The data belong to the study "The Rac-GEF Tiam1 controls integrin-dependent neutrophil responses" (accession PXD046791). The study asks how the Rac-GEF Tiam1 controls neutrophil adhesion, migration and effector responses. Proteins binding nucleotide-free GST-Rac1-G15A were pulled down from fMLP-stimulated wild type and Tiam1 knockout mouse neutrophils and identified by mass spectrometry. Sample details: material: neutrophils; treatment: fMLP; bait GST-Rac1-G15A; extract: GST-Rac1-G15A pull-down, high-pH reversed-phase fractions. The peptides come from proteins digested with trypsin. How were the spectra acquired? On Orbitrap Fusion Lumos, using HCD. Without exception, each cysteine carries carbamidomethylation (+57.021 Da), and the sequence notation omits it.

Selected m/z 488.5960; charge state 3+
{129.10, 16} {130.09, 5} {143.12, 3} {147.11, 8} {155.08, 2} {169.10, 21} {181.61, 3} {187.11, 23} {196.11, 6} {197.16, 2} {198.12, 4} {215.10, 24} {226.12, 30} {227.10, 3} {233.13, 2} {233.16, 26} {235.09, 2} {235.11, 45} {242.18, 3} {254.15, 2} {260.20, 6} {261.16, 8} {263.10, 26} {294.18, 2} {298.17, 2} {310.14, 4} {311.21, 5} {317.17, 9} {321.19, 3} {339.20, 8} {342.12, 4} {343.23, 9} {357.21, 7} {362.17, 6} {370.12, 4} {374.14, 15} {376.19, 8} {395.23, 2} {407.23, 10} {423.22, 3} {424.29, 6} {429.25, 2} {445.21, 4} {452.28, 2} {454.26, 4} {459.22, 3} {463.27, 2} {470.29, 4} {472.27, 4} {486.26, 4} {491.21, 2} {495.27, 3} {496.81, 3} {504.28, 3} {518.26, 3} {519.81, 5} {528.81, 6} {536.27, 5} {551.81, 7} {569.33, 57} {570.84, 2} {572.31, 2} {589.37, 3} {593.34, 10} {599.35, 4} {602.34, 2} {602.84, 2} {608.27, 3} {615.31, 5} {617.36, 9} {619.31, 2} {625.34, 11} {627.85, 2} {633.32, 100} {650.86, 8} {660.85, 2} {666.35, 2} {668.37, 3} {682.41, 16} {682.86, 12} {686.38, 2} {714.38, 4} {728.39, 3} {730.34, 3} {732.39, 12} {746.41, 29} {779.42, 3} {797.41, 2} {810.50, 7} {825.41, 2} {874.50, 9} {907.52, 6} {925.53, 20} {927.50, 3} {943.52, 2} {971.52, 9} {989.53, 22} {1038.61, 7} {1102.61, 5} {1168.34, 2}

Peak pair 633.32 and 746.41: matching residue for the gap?
The observed gap, 113.09, agrees with the residue mass of leucine or isoleucine (L/I), 113.08.

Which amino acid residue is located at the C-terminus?
Lysine (K)

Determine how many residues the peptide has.
The peptide has 12 residues.

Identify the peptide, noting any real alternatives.
VDFLS[Formyl]KLPEM[Oxidation]LK (90%)

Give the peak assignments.
633.32 [y5], 569.33 [y5-CH4SO], 746.41 [y6], 215.10 [b2], 187.11 [a2], 989.53 [y8], 925.53 [y8-CH4SO], 682.41 [y6-CH4SO], 129.10 [y1-H2O], 374.14 [int(PEM[Oxidation])], 682.86 [y11++], 732.39 [precursor++], 625.34 [y10++], 593.34 [y10-CH4SO++], 407.23 [y3], 317.17 [y5++], 971.52 [y8-H2O], 874.50 [y7], 343.23 [y3-CH4SO], 376.19 [int(DFL)], 339.20 [int(LS[Formyl]K-H2O)], 650.86 [y11-CH4SO++], 147.11 [y1], 1038.61 [y9-CH4SO], 810.50 [y7-CH4SO], 357.21 [int(LS[Formyl]K)], 551.81 [y9++], 362.17 [b3], 260.20 [y2], 615.31 [y5-H2O], 1102.61 [y9], 130.09 [y1-NH3], 536.27 [y4], 519.81 [y9-CH4SO++], 470.29 [int(LS[Formyl]KL)], 486.26 [y8-H2O++], 454.26 [int(S[Formyl]KLP)], 495.27 [y8++], 504.28 [int(FLS[Formyl]K)], 518.26 [y4-H2O], 728.39 [y6-H2O], 242.18 [y2-H2O], 491.21 [int(DFLS[Formyl])], 463.27 [y8-CH4SO++]

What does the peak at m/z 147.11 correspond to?
m/z 147.11, ion y1, the last residue (K), charge 1+.